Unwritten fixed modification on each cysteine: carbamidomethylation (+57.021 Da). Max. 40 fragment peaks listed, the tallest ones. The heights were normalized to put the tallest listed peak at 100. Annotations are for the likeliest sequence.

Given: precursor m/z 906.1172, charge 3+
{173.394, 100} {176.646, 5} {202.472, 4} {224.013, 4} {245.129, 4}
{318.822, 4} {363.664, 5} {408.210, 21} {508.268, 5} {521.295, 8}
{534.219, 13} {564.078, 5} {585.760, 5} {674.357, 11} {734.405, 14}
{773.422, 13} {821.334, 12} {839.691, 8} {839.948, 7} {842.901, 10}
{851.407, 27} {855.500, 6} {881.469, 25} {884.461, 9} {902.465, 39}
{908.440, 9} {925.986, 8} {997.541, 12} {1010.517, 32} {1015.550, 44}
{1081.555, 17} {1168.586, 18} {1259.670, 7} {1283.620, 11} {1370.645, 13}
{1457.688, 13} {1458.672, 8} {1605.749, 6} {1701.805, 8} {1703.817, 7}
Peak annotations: y4 at 408.21, y5 at 521.30, y7 at 734.41, y8 at 881.47, y9 at 1010.52, y10 at 1081.56, y11 at 1168.59, y12 at 1283.62, y13 at 1370.65, y14 at 1457.69, y16 at 1701.81, y16++ at 851.41, b6 at 674.36, b7 at 773.42, b8 at 902.47, b9 at 1015.55, b11 at 1259.67, y16-NH3++ at 842.90, b8-H2O at 884.46, b9-H2O at 997.54, int. PF at 245.13, int. PFSSD at 534.22
Top candidate: PTLSQFVELPFSSDSAEFNVLSSSK
Est. probability: 0.99
PTMs: none | Matched intensity: 64% | Backbone bonds with an ion: 14 of 24 | Protein match: Oligopeptide-binding protein AppA (appA1, A0A0D8FR19) | Protein's organism: Ferrimicrobium acidiphilum | Measured neutral mass: 2715.330 Da | Order not fixed by the main ion series: P1-F6, P10-F11, N19-V20, S22-K25

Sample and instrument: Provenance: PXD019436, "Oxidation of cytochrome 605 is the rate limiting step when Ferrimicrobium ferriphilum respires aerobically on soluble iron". Sampled organism(s): Ferrimicrobium acidiphilum DSM 19497. The peptides come from proteins digested with trypsin. The peptide ions were fragmented by HCD; the mass spectrometer was Orbitrap Fusion.